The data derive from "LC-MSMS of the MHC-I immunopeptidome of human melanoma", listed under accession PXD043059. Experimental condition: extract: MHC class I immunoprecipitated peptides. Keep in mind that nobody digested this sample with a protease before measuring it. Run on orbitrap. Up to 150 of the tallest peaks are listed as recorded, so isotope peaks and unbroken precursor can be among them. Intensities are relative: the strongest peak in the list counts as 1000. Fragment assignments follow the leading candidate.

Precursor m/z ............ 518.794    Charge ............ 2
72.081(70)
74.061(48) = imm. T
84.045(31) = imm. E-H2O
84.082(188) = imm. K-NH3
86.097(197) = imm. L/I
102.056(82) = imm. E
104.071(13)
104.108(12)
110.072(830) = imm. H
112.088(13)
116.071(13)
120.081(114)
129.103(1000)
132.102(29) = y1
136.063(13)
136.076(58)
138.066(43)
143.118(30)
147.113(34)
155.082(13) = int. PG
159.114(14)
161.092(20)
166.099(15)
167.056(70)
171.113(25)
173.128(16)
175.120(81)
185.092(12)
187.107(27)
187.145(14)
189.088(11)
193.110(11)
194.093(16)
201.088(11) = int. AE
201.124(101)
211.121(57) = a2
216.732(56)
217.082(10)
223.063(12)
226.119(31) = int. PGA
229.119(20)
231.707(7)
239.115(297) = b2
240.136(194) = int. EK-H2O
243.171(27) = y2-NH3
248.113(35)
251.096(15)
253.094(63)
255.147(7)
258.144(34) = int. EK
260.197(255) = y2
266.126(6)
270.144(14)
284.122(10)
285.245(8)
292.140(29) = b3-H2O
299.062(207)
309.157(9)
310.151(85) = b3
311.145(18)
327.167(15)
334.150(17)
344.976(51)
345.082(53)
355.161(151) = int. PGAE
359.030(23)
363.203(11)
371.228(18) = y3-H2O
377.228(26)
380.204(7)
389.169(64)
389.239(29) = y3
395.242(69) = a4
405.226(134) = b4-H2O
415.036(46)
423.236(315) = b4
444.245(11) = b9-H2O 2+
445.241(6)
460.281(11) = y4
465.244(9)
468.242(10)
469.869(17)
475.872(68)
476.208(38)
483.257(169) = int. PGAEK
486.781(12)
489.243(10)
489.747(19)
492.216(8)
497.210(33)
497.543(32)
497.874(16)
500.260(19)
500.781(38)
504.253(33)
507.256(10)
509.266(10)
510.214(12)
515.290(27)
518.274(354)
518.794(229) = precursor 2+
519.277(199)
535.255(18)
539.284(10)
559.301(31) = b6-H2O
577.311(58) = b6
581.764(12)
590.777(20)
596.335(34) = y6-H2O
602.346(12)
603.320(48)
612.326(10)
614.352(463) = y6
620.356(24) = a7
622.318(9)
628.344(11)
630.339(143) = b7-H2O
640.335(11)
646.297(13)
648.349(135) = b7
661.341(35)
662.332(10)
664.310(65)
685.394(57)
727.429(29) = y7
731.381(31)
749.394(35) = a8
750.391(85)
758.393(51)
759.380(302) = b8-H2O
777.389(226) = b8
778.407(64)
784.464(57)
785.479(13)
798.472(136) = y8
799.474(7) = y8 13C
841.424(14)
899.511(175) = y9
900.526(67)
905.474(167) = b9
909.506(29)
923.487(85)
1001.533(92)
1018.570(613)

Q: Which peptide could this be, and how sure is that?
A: HTALPGAEKL [secure]